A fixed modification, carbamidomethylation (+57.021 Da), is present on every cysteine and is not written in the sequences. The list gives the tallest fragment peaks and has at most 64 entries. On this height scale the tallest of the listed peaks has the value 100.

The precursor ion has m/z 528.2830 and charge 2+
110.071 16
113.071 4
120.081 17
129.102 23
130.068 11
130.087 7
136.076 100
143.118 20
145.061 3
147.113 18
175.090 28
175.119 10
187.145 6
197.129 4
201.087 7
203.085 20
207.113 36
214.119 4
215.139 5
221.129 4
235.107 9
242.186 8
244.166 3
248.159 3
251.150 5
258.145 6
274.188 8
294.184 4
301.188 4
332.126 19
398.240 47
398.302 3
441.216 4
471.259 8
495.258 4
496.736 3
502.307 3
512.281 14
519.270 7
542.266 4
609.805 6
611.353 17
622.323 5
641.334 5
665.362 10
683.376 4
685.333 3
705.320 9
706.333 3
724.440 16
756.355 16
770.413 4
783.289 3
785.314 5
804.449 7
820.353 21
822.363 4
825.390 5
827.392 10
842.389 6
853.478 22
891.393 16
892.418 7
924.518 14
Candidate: MAEIVNPPGK [secure]
Modified residues: none
Theoretical neutral mass: 1054.5481 Da
Error: +3.2 ppm
Share of listed intensity explained: 37%
Backbone bonds with an ion: 8 of 9
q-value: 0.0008
Precursor neutral mass: 1054.551 Da
Residues whose order the peaks leave open: P8-G9
Annotation: 129.102: y1-H2O, 130.087: y1-NH3, 147.113: y1, 175.090: a2, 203.085: b2, 301.188: y3, 332.126: b3, 398.240: y4, 495.258: y5-NH3, 512.281: y5, 519.270: precursor-H2O++, 611.353: y6, 724.440: y7, 853.478: y8, 892.418: b9-NH3, 924.518: y9

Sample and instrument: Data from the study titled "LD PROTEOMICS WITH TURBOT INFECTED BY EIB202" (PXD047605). Sample: Scophthalmus maximus. Sample details: material: liver lipid droplets; time: 48 hours post-injection; treatment: PBS injection (control). For digestion, trypsin was used. Mass spectrometer Q Exactive HF, fragmentation HCD.